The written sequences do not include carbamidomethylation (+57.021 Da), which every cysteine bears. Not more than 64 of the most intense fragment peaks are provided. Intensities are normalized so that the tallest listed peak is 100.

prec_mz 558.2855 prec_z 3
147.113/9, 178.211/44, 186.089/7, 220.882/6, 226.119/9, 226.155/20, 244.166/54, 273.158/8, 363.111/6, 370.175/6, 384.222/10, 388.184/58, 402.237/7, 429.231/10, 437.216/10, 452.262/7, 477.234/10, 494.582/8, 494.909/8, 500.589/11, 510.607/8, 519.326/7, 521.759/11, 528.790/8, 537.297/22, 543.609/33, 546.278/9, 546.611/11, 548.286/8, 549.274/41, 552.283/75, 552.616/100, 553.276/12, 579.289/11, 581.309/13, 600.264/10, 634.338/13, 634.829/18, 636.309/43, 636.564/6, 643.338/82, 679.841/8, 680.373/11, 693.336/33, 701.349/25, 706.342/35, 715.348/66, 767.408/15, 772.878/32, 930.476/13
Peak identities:
mz,ion
147.113,y1
226.155,y2-H2O
244.166,y2
273.158,b3
370.175,b4-H2O
384.222,y4-H2O
388.184,b4
402.237,y4
521.759,b9-NH3++
528.790,y9-NH3++
537.297,y9++
552.283,precursor-H2O+++
552.616,precursor-NH3+++
600.264,b6
634.338,y11-H2O++
634.829,y11-NH3++
636.309,b11++
643.338,y11++
706.342,b13-H2O++
715.348,b13++
Best match: SGKDPDRFRPDGTPK
Confidence: very likely
Competing matches: none
Modifications: none
Bond coverage: 6 of 14
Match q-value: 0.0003
Protein's organism: Macaca mulatta
Measured neutral mass: 1671.835 Da
Order not fixed by the main ion series: S1-K3, P5-D6, R7-D11, G12-T13
Another precursor seems to contribute: QGYSVEAHPK, charge 2, m/z 558.28; its peaks: b2 186.089, y4 452.262, y5 581.309, y6 680.373, y7 767.408, y8 930.476

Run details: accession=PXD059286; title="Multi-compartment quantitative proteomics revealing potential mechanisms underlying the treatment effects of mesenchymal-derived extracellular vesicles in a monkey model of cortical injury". Sample species: Macaca mulatta. Conditions of this sample: material: depleted plasma; health: cortical injury of primary motor cortex; time: 14 days after injury (before second infusion). The digestion used trypsin. The instrument was Orbitrap Fusion Lumos, and the fragmentation method was HCD.